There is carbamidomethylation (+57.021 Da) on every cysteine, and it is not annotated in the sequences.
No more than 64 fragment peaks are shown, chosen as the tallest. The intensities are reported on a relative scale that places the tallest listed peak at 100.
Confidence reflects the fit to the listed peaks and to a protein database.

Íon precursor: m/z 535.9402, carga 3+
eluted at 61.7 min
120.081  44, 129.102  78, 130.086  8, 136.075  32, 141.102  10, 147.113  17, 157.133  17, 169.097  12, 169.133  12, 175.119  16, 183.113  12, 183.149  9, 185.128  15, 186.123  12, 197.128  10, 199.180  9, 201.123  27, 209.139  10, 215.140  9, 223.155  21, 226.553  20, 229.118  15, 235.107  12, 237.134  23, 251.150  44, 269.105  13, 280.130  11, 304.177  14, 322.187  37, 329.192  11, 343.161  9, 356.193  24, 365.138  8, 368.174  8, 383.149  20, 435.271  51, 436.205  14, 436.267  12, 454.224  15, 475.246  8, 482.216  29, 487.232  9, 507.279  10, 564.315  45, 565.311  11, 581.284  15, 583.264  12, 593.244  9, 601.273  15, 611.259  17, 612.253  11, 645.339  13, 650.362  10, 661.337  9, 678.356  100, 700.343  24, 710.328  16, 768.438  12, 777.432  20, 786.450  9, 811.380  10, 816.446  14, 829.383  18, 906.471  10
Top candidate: HLALENVEVNMHVT
Confidence in the match: 99%
Other contenders: none found
Modified residues: none; Formula: C69H112N20O22S; Mass error: +0.4 ppm; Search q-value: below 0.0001; Protein match: Asp23/Gls24 family envelope stress response protein (Ferpe_0904, H9UBX2); Residues the ladder does not order: H1-L2, H12-T14
Ion assignments: 157.133 = internal-LA-CO, 185.128 = internal-LA, 201.123 = y2-H2O, 209.139 = internal-HV-CO, 223.155 = a2, 229.118 = internal-VE, 237.134 = internal-HV, 251.150 = b2, 269.105 = internal-MH, 304.177 = b3-H2O, 322.187 = b3, 343.161 = internal-ENV, 356.193 = y3, 368.174 = internal-MHV, 383.149 = internal-NMH, 435.271 = b4, 482.216 = internal-VNMH, 487.232 = y4, 564.315 = b5, 583.264 = y5-H2O, 601.273 = y5, 650.362 = a6, 661.337 = b6-NH3, 678.356 = b6, 700.343 = y6, 777.432 = b7, 811.380 = y7-H2O, 829.383 = y7, 906.471 = b8

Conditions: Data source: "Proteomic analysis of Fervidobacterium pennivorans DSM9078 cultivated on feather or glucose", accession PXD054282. In terms of species, the sample is from Fervidobacterium pennivorans DSM 9078. Experimental condition: strain: DSM 9078; genome: CP003260. The protease here was trypsin. Source instrument: Orbitrap Exploris 480.